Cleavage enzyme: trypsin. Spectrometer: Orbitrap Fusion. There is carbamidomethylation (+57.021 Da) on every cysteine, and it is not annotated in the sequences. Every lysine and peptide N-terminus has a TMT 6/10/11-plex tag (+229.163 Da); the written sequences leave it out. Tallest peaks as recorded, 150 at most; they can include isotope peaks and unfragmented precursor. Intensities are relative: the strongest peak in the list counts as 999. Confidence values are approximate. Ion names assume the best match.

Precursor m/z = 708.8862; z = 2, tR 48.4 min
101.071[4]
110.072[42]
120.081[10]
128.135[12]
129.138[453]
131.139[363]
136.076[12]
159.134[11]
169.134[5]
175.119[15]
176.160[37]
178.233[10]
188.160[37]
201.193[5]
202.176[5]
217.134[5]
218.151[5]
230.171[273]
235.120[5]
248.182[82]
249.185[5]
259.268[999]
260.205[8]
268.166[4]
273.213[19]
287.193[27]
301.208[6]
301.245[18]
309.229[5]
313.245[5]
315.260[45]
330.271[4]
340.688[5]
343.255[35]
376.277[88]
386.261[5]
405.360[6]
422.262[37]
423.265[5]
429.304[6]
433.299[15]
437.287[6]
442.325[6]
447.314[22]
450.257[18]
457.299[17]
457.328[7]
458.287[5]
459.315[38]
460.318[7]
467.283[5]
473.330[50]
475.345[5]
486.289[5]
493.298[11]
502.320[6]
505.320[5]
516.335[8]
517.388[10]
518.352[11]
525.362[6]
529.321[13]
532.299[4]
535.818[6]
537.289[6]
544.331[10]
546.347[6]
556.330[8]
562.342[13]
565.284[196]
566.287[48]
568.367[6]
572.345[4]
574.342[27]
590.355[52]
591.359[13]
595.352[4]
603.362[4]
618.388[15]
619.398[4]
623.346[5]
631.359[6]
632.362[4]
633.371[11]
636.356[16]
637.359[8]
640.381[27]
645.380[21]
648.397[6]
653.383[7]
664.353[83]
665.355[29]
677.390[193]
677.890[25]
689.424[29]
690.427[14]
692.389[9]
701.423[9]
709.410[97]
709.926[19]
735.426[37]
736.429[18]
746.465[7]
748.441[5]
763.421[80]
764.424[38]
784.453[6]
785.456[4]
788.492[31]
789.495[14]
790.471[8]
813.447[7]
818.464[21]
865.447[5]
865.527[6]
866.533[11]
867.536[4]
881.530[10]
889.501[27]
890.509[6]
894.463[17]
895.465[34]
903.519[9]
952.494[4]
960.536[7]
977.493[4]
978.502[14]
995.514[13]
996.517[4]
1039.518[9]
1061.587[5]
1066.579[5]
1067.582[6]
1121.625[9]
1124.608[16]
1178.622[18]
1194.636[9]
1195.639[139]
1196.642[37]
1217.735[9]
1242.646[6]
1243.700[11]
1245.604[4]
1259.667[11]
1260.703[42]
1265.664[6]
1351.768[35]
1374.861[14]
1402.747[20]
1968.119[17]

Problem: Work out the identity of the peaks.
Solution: y1 +K (376.277) | b1 +G (287.193) | b2 +Y (450.257) | b3 +D (565.284) | b4 +V (664.353) | b5 +V (763.421) | b6 +M (894.463) | y2-CH4SO (459.315) | y3-CH4SO (590.355) | y4-CH4SO (689.424) | y5-CH4SO (788.492) | y6-CH4SO (903.519) | y7-CH4SO (1066.579) | b7-CH4SO (977.493) | a2 (422.262) | a3 (537.289) | a4 (636.356) | a5 (735.426) | imm(Y) (136.076) | whole tag (230.171) | tag reporter (128.135) | tag reporter (129.138) | tag reporter (131.139) | a2 13C (423.265) | y2-CH4SO 13C (460.318) | b3 13C (566.287) | y3-CH4SO 13C (591.359) | a4 13C (637.359) | b4 13C (665.355) | y4-CH4SO 13C (690.427) | a5 13C (736.429) | b5 13C (764.424) | y5-CH4SO 13C (789.495) | y7-CH4SO 13C (1067.582)

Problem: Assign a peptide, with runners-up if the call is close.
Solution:
1) GYDVVMM[+15.9949]K (95%)
2) GYDVVM[+15.9949]MK (5%)
Positional isomers that this scan does not fully resolve.

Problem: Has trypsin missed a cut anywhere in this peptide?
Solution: No, none.

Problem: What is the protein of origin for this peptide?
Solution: UPF0180 protein YkuS (ykuS, O34783), residues 22 to 29.

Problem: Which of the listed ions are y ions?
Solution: y1.

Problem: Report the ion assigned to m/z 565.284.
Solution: You are looking at b3 at m/z 565.284, which corresponds to the first 3 residues (GYD), charge 1+.